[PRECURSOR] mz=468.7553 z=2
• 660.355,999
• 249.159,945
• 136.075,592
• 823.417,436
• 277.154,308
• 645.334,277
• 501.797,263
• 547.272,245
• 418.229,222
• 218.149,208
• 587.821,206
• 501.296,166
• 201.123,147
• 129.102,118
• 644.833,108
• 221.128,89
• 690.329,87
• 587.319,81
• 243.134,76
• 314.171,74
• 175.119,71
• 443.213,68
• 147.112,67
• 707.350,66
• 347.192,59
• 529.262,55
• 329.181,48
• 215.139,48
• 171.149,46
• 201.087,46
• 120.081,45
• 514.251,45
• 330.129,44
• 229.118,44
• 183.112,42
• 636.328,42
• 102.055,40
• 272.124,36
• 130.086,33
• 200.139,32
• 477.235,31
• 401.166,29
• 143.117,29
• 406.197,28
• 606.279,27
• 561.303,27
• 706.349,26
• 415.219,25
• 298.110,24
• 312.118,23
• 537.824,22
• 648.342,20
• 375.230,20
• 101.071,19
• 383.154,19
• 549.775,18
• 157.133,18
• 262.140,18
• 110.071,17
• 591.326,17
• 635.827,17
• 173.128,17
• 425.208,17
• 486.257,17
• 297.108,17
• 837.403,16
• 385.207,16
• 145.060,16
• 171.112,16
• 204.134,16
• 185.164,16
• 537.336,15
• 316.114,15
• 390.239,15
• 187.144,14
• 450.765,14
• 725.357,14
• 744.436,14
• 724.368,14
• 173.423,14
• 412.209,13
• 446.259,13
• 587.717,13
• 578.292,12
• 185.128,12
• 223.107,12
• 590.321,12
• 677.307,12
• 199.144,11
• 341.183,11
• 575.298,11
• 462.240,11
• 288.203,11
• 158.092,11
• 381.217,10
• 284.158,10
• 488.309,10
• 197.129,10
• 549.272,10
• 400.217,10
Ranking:
- IYLEAEAK: confident
Calculated mass: 935.4964 Da; Precursor neutral mass: 935.496 Da; Stretches of unproven order: none
Fragment assignments: y6+ (660.355), a2+ (249.159), Y immonium (136.075), y7+ (823.417), b2+ (277.154), y5+ (547.272), y4+ (418.229), y2+ (218.149), y2-NH3+ (201.123), y1-H2O+ (129.102), LE internal (243.134), LEA internal (314.171), LEAE internal (443.213), y1+ (147.112), y3+ (347.192), y5-H2O+ (529.262), y3-H2O+ (329.181), LE-CO internal (215.139), EA internal (201.087), EAE internal (330.129), E immonium (102.055), AEA internal (272.124), y1-NH3+ (130.086), y2-H2O+ (200.139), YLEA internal (477.235), EAEA internal (401.166), YLE internal (406.197), EAE-H2O internal (312.118), b3+ (390.239), y7++ (412.209), b5+ (590.321), y4-H2O+ (400.217)

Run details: Sample details: material: cell lysate; treatment: vehicle (DMSO); time: 4 h. Digestion of the proteins employed trypsin. Acquired on Orbitrap Fusion.